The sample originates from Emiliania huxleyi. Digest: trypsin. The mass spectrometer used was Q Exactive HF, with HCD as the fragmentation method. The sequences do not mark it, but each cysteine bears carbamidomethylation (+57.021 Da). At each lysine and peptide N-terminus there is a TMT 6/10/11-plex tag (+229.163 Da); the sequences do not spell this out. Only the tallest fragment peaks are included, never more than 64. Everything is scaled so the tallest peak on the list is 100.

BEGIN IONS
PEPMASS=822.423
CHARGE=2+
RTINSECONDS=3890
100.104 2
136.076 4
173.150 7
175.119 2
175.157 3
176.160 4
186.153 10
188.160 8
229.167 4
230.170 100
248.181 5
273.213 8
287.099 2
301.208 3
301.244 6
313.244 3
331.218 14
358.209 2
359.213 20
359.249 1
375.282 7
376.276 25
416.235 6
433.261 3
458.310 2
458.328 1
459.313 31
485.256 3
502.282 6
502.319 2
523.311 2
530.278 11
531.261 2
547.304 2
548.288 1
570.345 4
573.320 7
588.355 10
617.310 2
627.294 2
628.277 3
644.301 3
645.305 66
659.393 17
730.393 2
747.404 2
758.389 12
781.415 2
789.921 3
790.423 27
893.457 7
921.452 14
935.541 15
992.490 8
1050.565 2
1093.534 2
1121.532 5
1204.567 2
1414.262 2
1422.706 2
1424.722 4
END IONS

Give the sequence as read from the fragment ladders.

The precursor's neutral mass is 1642.831 Da, given m/z 822.423 and charge 2+.

b series, read from the N-terminus, beginning at a proton (1.007):
b1 359.213: +358.206 = E with the terminal +229.16
b2 416.235: +57.022 = G
b3 530.278: +114.043 = N
b4 645.305: +115.027 = D
b5 758.389: +113.084 = L/I
b6 921.452: +163.063 = Y
b7 992.490: +71.038 = A
b8 1121.532: +129.042 = E
Gap between the last b ion and the whole peptide (MH+, less water): 504.30 = a gap that could be K(+229.16) + M(+15.99)

From these steps alone: EGNDLYAE{504.30}. L = Leu or Ile.

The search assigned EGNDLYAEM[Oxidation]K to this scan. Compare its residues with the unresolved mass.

504.30: M[Oxidation]K[TMT6plex], 504.293 by calculation
Peptide mass: 1642.828 Da (calculated).

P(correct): 99%
Marked peaks:
| m/z | ion |
|---|---|
| 136.076 | imm Y |
| 230.170 | whole tag |
| 287.099 | GND internal |
| 331.218 | a1 |
| 359.213 | b1 |
| 359.249 | y1-NH3 |
| 376.276 | y1 |
| 416.235 | b2 |
| 459.313 | y2-CH4SO |
| 502.282 | a3 |
| 523.311 | y2 |
| 530.278 | b3 |
| 588.355 | y3-CH4SO |
| 617.310 | a4 |
| 627.294 | b4-H2O |
| 628.277 | b4-NH3 |
| 645.305 | b4 |
| 659.393 | y4-CH4SO |
| 730.393 | a5 |
| 758.389 | b5 |
| 790.423 | precursor-CH4SO++ |
| 893.457 | a6 |
| 921.452 | b6 |
| 935.541 | y6-CH4SO |
| 992.490 | b7 |
| 1050.565 | y7-CH4SO |
| 1093.534 | a8 |
| 1121.532 | b8 |
| 1204.567 | b9-CH4SO |